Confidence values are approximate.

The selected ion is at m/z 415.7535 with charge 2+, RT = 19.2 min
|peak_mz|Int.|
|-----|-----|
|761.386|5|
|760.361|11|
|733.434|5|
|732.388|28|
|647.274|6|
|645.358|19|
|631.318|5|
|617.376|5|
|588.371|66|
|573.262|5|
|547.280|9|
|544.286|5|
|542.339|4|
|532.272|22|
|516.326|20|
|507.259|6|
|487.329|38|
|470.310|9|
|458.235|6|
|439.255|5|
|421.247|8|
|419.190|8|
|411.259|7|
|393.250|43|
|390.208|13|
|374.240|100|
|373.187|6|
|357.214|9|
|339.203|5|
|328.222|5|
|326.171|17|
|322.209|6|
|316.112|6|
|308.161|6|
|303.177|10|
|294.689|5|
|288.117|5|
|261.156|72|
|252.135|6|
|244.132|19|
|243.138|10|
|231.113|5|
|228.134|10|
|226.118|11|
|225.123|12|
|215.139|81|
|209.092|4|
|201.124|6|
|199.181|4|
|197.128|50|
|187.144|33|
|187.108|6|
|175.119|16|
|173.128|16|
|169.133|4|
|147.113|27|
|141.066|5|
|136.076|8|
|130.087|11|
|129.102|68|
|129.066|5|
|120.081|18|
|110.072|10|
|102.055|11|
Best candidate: ELTIINK - confident, 99%
Chemical formula: C37H67N9O12 | Monoisotopic mass: 829.4909 Da | Precursor error: +1.8 ppm | Share of listed intensity explained: 48% | Cleavages seen: 4 of 6
Annotated peaks: 102.055 is a1; 129.102 is y1-H2O; 130.087 is y1-NH3; 147.113 is y1; 215.139 is a2; 225.123 is b2-H2O; 228.134 is int(IN); 244.132 is y2-NH3; 261.156 is y2; 294.689 is y5++; 326.171 is b3-H2O; 328.222 is int(LTI); 357.214 is y3-NH3; 374.240 is y3; 439.255 is b4-H2O; 588.371 is y5
Likely co-fragmented peptide: SRILFSGPSAGR, 3+, precursor 416.57. Ions: 175.119 is y1; 303.177 is y3; 390.208 is y4; 470.310 is b4; 544.286 is y6; 617.376 is b5; 631.318 is y7

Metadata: The sample analysed here came from Akkermansia muciniphila ATCC BAA-835. Conditions of this sample: strain: MucT (ATCC BAA-835); material: cells; medium: basal medium; treatment: vehicle control; time: 21 h. Enzyme used for proteolysis: trypsin. Run on Orbitrap Exploris 480, fragmented with HCD.